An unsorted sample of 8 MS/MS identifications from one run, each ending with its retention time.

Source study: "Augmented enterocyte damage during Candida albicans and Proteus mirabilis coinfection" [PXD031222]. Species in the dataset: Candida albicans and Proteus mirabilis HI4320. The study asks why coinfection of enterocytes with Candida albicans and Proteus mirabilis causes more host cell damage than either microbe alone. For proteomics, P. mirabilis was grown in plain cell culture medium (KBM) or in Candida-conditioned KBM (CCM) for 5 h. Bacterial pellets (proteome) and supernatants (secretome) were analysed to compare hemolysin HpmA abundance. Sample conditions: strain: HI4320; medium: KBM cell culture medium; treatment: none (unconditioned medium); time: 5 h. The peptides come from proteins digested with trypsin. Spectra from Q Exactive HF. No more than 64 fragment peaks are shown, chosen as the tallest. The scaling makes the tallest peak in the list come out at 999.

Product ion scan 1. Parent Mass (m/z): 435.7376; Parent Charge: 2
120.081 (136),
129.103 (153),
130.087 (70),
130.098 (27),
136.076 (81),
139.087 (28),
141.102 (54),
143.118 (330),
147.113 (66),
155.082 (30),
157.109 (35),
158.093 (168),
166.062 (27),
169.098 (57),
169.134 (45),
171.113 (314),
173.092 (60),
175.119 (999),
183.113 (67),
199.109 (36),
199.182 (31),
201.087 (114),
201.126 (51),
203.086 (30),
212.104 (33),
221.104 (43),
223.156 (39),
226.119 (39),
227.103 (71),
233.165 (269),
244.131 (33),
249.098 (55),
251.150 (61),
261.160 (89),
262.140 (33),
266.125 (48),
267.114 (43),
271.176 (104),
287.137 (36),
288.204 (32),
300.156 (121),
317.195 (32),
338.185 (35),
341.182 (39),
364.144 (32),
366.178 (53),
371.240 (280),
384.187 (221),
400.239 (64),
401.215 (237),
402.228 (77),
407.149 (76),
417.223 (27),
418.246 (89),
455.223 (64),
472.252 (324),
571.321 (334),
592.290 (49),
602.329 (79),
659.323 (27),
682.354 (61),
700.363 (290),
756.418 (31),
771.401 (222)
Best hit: VAEVAPER (prob. 0.99)
Peak labels: 141.102 [AP-CO internal] | 143.118 [a2] | 157.109 [y1-H2O] | 158.093 [y1-NH3] | 169.098 [AP internal] | 171.113 [b2] | 173.092 [AE-CO internal] | 175.119 [y1] | 199.109 [PE-CO internal] | 201.087 [AE internal] | 227.103 [PE internal] | 287.137 [y2-NH3] | 300.156 [b3] | 384.187 [y3-NH3] | 401.215 [y3] | 455.223 [y4-NH3] | 472.252 [y4] | 571.321 [y5] | 682.354 [y6-H2O] | 700.363 [y6] | 771.401 [y7]
tR = 19.2 min

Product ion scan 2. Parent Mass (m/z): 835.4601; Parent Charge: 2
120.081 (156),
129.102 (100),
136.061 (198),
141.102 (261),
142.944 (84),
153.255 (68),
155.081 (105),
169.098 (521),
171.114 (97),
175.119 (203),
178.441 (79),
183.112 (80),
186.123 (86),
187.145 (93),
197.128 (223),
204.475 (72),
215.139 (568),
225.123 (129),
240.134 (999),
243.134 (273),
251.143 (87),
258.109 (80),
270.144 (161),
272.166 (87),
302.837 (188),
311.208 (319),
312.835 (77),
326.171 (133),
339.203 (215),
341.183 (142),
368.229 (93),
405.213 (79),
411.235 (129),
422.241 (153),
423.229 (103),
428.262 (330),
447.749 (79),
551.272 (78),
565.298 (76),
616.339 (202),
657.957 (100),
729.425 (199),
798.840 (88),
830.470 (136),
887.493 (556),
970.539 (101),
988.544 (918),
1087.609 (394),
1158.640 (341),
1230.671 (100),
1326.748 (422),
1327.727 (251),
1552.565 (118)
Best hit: ELTPAAVTGTLSTPVGR (prob. 0.99)
Peak labels: 141.102 [PA-CO internal] | 169.098 [PA internal] | 171.114 [AV internal] | 175.119 [y1] | 197.128 [PV internal] | 215.139 [a2] | 225.123 [b2-H2O] | 240.134 [PAA internal] | 243.134 [b2] | 270.144 [TPA internal] | 326.171 [b3-H2O] | 339.203 [PAAV internal] | 341.183 [TPAA internal] | 411.235 [y4-NH3] | 423.229 [b4-H2O] | 428.262 [y4] | 565.298 [b6-H2O] | 616.339 [y6] | 729.425 [y7] | 830.470 [y8] | 887.493 [y9] | 970.539 [y10-H2O] | 988.544 [y10] | 1087.609 [y11] | 1158.640 [y12] | 1326.748 [y14]
tR = 105.4 min

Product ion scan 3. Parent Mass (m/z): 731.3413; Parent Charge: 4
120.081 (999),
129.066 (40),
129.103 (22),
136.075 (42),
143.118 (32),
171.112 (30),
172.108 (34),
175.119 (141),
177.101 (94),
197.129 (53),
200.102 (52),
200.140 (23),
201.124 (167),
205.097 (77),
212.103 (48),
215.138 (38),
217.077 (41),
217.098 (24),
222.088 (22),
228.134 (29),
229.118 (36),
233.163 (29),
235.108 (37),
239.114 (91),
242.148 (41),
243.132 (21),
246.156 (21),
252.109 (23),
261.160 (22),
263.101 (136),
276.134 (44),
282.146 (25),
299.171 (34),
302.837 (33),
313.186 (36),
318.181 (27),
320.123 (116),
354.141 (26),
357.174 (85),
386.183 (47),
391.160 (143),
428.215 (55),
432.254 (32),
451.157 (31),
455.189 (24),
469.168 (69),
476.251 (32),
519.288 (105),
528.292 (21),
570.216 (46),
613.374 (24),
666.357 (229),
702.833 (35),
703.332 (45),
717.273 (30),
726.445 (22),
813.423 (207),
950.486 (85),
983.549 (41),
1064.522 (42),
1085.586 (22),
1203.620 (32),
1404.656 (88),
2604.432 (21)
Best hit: AGFDIQAVFTHTDDPNENHFFSSVAR (prob. 0.99)
Peak labels: 120.081 [imm(F)] | 129.066 [b2] | 143.118 [AV-CO internal] | 171.112 [AV internal] | 172.108 [QA-CO internal] | 175.119 [y1] | 177.101 [GF-CO internal] | 200.102 [QA internal] | 201.124 [DI-CO internal] | 205.097 [GF internal] | 212.103 [PN internal] | 217.098 [FS-H2O internal] | 229.118 [DI internal] | 235.108 [FS internal] | 239.114 [TH internal] | 242.148 [IQ internal] | 246.156 [y2] | 252.109 [NH internal] | 263.101 [FD internal] | 276.134 [b3] | 299.171 [QAV internal] | 313.186 [IQA internal] | 318.181 [AVF internal] | 320.123 [GFD internal] | 354.141 [HTD internal] | 357.174 [DIQ internal] | 386.183 [FTH internal] | 391.160 [b4] | 428.215 [DIQA internal] | 432.254 [y4] | 455.189 [THTD internal] | 469.168 [HTDD internal] | 519.288 [y5] | 666.357 [y6] | 702.833 [y12++] | 703.332 [b7] | 813.423 [y7] | 950.486 [y8] | 1064.522 [y9] | 1404.656 [y12]
tR = 149.7 min

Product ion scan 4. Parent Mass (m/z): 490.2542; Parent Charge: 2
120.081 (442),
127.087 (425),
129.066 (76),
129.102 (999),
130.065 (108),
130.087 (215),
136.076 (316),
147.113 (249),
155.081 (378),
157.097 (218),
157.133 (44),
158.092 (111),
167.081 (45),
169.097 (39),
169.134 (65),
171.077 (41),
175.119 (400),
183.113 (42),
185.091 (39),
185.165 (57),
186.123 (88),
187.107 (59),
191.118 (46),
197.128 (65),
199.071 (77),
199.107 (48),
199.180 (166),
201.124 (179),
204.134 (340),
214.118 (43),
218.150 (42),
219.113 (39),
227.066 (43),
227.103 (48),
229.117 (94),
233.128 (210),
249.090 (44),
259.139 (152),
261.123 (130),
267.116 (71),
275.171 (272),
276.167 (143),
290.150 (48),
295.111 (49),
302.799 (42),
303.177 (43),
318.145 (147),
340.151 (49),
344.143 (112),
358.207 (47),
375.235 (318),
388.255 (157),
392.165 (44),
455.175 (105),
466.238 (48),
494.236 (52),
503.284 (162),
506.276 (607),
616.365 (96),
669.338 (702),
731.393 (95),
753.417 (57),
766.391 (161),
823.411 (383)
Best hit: GVGPYMVTR (prob. 0.99)
Peak labels: 127.087 [GP-CO internal] | 129.102 [a2] | 136.076 [imm(Y)] | 155.081 [GP internal] | 157.097 [b2] | 158.092 [y1-NH3] | 175.119 [y1] | 183.113 [VT-H2O internal] | 186.123 [a3] | 201.124 [VT internal] | 214.118 [b3] | 233.128 [PY-CO internal] | 259.139 [y2-NH3] | 261.123 [PY internal] | 267.116 [YM-CO internal] | 276.167 [y2] | 295.111 [YM internal] | 318.145 [GPY internal] | 358.207 [y3-NH3] | 375.235 [y3] | 392.165 [PYM internal] | 506.276 [y4] | 669.338 [y5] | 766.391 [y6] | 823.411 [y7]
Probable co-eluting peptide: M(ox)TDLDLAGK (2+), giving 147.113 [y1] | 204.134 [y2] | 249.090 [b2] | 275.171 [y3] | 388.255 [y4] | 503.284 [y5] | 616.365 [y6] | 731.393 [y7]
tR = 37.3 min

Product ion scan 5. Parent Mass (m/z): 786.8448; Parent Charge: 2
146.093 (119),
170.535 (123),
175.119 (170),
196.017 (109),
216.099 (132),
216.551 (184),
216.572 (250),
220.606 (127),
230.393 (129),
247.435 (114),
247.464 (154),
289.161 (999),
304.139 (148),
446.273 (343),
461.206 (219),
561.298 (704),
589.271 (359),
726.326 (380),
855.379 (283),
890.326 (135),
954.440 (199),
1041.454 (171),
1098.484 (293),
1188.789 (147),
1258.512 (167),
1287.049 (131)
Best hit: VSQC(cam)GSVEHQGDNR (prob. 0.99)
Peak labels: 175.119 [y1] | 216.099 [SQ internal] | 289.161 [y2] | 461.206 [y4] | 589.271 [y5] | 726.326 [y6] | 855.379 [y7] | 954.440 [y8] | 1041.454 [y9] | 1098.484 [y10] | 1258.512 [y11]
tR = 15.6 min

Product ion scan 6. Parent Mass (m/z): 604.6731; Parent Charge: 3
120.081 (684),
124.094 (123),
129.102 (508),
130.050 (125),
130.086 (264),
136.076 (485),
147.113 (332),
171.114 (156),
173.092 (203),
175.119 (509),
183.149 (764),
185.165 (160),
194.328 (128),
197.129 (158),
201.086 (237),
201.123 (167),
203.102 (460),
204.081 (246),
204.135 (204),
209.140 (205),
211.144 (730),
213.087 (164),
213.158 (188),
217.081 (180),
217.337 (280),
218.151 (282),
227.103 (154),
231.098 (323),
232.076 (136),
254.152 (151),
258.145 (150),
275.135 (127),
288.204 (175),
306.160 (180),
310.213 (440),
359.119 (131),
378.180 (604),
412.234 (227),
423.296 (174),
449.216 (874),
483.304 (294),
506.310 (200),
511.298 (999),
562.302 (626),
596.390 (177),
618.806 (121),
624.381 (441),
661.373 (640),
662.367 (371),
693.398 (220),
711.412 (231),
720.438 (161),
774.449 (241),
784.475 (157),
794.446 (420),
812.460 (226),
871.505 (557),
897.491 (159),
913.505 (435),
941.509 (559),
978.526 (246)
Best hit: RPGTVISTEPLVIAC(cam)AK (prob. 0.99)
Peak labels: 129.102 [y1-H2O] | 130.086 [y1-NH3] | 147.113 [y1] | 183.149 [PL-CO internal] | 185.165 [VI-CO internal] | 201.123 [y2-NH3] | 203.102 [TE-CO internal] | 204.081 [AC(cam)-CO internal] | 211.144 [PL internal] | 213.087 [TE-H2O internal] | 213.158 [VI internal] | 218.151 [y2] | 227.103 [EP internal] | 231.098 [TE internal] | 232.076 [AC(cam) internal] | 258.145 [GTV internal] | 310.213 [PLV internal] | 378.180 [y3] | 412.234 [b4] | 423.296 [PLVI internal] | 449.216 [y4] | 483.304 [a5] | 511.298 [b5] | 562.302 [y5] | 596.390 [a6] | 624.381 [b6] | 661.373 [y6] | 693.398 [b7-H2O] | 711.412 [b7] | 774.449 [y7] | 794.446 [b8-H2O] | 812.460 [b8] | 871.505 [y8] | 913.505 [a9] | 941.509 [b9]
tR = 77.5 min

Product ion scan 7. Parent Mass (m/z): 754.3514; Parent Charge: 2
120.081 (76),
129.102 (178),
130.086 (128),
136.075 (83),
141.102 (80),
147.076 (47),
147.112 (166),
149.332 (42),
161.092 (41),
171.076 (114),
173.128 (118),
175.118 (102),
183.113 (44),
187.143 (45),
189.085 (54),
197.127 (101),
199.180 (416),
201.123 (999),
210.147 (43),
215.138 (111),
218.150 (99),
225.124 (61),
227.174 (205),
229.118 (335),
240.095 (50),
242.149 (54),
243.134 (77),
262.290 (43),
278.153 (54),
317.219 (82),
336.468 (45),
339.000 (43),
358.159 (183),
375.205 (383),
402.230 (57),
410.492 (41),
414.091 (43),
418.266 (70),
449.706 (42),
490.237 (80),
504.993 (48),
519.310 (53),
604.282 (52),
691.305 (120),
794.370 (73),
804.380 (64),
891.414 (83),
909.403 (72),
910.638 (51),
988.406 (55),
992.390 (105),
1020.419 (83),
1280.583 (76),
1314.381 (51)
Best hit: DIELQDC(cam)DTTVAK (prob. 0.99)
Peak labels: 129.102 [y1-H2O] | 130.086 [y1-NH3] | 147.112 [y1] | 201.123 [a2] | 218.150 [y2] | 229.118 [b2] | 317.219 [y3] | 358.159 [b3] | 418.266 [y4] | 519.310 [y5] | 794.370 [y7] | 909.403 [y8] | 1020.419 [y9-NH3]
tR = 51.2 min

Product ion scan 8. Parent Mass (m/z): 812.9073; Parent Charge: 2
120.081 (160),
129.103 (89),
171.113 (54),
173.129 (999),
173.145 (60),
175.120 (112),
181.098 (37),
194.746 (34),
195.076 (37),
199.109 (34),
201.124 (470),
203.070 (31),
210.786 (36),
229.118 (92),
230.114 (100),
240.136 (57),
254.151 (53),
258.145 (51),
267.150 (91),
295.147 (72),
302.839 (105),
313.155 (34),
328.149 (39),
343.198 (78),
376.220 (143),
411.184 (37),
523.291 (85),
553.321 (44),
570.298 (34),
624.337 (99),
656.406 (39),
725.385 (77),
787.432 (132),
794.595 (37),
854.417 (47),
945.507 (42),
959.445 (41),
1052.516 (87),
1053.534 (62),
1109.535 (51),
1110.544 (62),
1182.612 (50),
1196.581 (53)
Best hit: TVLDSGPTETTFTQK (prob. 0.99)
Peak labels: 120.081 [imm(F)] | 129.103 [y1-H2O] | 171.113 [PT-CO internal] | 173.129 [a2] | 181.098 [PT-H2O internal] | 199.109 [PT internal] | 201.124 [b2] | 229.118 [LD internal] | 230.114 [TQ internal] | 258.145 [y2-NH3] | 328.149 [PTE internal] | 376.220 [y3] | 523.291 [y4] | 624.337 [y5] | 725.385 [y6] | 854.417 [y7] | 1196.581 [y11]
tR = 57.7 min